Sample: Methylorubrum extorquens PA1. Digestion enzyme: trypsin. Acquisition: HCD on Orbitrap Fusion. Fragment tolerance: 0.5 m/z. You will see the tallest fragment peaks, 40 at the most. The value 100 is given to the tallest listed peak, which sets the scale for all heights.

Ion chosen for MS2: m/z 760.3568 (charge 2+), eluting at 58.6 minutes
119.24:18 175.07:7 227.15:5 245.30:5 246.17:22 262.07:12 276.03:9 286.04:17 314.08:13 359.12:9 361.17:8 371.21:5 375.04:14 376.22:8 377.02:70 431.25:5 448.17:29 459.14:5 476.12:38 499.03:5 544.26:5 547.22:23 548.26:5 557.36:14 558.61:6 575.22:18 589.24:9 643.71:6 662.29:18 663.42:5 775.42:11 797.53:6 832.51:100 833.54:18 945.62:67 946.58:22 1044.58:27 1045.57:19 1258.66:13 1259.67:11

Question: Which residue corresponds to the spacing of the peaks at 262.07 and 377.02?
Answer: The residue matching the gap of 114.95 is aspartate (D), residue mass 115.03.

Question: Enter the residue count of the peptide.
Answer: Length: 14 residues.

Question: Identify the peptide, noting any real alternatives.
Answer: TC(cam)DVVIGLDADDAR - 99%

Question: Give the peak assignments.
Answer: 175.07 y1+, 246.17 y2+, 361.17 y3+, 547.22 y5+, 662.29 y6+, 775.42 y7+, 832.51 y8+, 945.62 y9+, 1044.58 y10+, 1258.66 y12+, 262.07 b2+, 377.02 b3+, 575.22 b5+, 359.12 b3-H2O+, 557.36 b5-H2O+, 448.17 a4+, 476.12 b4+ or y4+, 548.26 y5+ M+1, 663.42 y6+ M+1, 833.54 y8+ M+1, 946.58 y9+ M+1, 1045.57 y10+ M+1, 1259.67 y12+ M+1

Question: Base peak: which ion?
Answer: That's y8+ at m/z 832.51, in other words the last 8 residues (GLDADDAR), charge 1+.

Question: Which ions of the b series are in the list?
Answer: b2, b3 and b5.